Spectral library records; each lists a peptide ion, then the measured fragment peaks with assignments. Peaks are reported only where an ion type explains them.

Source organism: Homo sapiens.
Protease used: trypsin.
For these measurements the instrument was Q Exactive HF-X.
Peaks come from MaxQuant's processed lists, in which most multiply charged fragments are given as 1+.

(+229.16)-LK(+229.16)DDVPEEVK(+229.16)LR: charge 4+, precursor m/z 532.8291
158.093 71 y1-NH3
175.119 414 y1
227.103 54 PE internal
230.171 782 cleaved tag
288.204 155 y2
343.255 76 b1
744.531 162 y4
815.541 207 b3
873.573 141 y5
930.568 999 b4
1029.637 282 b5
1099.670 410 y7
1198.739 306 y8
1255.731 121 b7
1313.764 58 y9
1384.777 97 b8
1841.103 130 b10
Chance of being right: 0.99

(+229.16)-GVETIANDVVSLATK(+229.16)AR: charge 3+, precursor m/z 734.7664
102.055 125 imm E
175.119 319 y1
230.171 999 cleaved tag
386.261 91 b2
515.303 93 b3
616.352 210 b4
729.435 187 b5
800.472 106 b6
975.618 170 y7
1029.545 215 b8
1074.685 112 y8
1173.754 112 y9
Chance of being right: 0.98